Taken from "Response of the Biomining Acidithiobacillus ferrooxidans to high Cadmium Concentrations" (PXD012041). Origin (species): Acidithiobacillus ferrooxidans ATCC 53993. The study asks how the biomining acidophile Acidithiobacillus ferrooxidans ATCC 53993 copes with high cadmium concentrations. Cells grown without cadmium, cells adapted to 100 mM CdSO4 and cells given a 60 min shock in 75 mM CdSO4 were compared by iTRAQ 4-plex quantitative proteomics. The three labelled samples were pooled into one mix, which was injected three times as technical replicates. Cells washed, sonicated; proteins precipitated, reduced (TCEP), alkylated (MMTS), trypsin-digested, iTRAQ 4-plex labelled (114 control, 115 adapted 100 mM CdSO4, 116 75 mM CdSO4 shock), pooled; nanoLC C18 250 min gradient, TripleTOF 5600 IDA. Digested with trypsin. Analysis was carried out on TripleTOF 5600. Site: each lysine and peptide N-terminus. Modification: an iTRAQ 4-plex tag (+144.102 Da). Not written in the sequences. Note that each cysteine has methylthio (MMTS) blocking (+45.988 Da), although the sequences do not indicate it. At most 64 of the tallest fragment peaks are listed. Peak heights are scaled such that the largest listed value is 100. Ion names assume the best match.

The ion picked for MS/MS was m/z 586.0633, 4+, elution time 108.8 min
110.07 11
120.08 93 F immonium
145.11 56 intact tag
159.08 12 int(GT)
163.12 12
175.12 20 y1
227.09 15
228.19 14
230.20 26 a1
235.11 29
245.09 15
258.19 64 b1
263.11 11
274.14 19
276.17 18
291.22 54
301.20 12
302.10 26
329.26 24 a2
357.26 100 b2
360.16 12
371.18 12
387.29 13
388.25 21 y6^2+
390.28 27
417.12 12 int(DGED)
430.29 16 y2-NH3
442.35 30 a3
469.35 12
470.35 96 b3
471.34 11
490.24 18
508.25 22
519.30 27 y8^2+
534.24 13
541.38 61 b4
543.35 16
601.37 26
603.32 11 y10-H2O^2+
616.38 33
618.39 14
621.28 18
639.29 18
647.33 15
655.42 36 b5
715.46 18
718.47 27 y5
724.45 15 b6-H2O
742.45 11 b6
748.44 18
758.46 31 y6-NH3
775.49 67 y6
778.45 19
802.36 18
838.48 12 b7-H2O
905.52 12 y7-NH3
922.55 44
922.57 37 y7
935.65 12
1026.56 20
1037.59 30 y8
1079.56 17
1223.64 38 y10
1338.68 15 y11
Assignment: LVLANSNFDGEDFGGTLKR
How sure: 99%
Modifications: only the fixed ones | Monoisotopic mass: 2340.2317 Da | Precursor mass error: -3.3 ppm | Cleavages seen: 13 of 18 | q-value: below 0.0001